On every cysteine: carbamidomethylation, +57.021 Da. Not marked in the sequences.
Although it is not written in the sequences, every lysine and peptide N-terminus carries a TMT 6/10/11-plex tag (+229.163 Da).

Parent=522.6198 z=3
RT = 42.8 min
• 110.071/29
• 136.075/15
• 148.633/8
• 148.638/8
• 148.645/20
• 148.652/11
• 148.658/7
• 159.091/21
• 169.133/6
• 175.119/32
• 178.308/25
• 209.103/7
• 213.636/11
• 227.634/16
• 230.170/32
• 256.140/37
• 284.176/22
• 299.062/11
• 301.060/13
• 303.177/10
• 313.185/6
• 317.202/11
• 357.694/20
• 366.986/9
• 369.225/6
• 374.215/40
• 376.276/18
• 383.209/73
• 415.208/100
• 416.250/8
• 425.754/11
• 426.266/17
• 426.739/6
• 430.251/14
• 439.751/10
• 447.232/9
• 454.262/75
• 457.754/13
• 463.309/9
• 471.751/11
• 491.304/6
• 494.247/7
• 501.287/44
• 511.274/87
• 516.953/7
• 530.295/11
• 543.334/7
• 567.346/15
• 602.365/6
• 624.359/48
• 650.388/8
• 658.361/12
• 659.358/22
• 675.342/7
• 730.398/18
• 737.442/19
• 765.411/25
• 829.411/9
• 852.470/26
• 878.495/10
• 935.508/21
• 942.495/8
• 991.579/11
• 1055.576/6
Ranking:
1) SHLM[Oxidation]DLLHAQR [near certain, 99%]
Modified residues: oxidation on M4
Matched intensity: 65%
Cleavages seen: 10 of 10
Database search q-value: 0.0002
Residues whose order the peaks leave open: none
Fragment annotation: 175.119 is y1, 303.177 is y2, 374.215 is y3, 511.274 is y4, 256.140 is y4(2+), 624.359 is y5, 737.442 is y6, 369.225 is y6(2+), 852.470 is y7, 426.739 is y7(2+), 317.202 is b1, 454.262 is b2, 227.634 is b2(2+), 567.346 is b3, 284.176 is b3(2+), 357.694 is b4(2+), 829.411 is b5, 415.208 is b5(2+), 942.495 is b6, 471.751 is b6(2+), 1055.576 is b7, 494.247 is y4-NH3, 935.508 is y8-CH4SO, 650.388 is b4-CH4SO, 765.411 is b5-CH4SO, 878.495 is b6-CH4SO, 991.579 is b7-CH4SO, 426.266 is a2, 501.287 is parent-CH4SO(3+), 209.103 is int HA, 110.071 is imm. H, 230.170 is tag ion

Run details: The material is from Arabidopsis thaliana. Experimental condition: strain: Col-4; material: seedlings; genotype: wild type; medium: half-strength Murashige and Skoog, 1% sucrose, agar; fraction: 5. Proteins were proteolysed with trypsin. Fragmentation was carried out by HCD, with Orbitrap Fusion Lumos as the instrument.